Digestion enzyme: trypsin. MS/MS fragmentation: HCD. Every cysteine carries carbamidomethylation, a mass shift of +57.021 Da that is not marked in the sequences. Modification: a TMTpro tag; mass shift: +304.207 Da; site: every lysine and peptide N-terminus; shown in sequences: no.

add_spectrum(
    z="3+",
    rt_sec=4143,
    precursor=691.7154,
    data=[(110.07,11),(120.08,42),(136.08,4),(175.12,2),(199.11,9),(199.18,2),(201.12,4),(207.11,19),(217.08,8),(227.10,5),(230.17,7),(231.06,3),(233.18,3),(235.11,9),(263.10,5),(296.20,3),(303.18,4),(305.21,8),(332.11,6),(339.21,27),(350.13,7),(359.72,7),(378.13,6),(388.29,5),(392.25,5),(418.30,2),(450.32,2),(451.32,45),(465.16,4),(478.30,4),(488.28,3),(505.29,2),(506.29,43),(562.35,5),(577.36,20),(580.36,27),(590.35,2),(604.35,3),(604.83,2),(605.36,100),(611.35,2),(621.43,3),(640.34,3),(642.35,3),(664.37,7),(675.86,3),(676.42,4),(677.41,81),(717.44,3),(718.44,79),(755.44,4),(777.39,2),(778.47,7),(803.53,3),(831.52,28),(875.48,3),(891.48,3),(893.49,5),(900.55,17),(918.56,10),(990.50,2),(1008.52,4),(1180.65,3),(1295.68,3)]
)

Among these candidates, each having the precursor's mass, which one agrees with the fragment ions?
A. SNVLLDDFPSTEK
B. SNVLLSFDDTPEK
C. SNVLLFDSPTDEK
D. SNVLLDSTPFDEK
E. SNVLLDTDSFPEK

Selected: B, SNVLLSFDDTPEK.

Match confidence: 99%
Interpreted peaks:
- b3, 605.36
- y3, 677.41
- b4, 718.44
- y1, 451.32
- b2, 506.29
- immonium F, 120.08
- b5, 831.52
- y3(2+), 339.21
- y2, 580.36
- a3, 577.36
- internal SF-CO, 207.11
- b6-H2O, 900.55
- b6, 918.56
- internal SF, 235.11
- internal TP, 199.11
- whole tag, 305.21
- internal DT, 217.08
- internal SFD, 350.13
- y4, 778.47
- internal FDD, 378.13
- internal DDT, 332.11
- internal FD, 263.10
- internal PE, 227.10
- b1, 392.25
- y5, 893.49
- y2-H2O, 562.35
- y6, 1008.52
- internal LS, 201.12
- internal SFDD, 465.16
- a2, 478.30
- a5, 803.53
- b9, 1295.68
- internal DD, 231.06
- y5-H2O, 875.48
- b2-H2O, 488.28
- b8, 1180.65
- y6-H2O, 990.50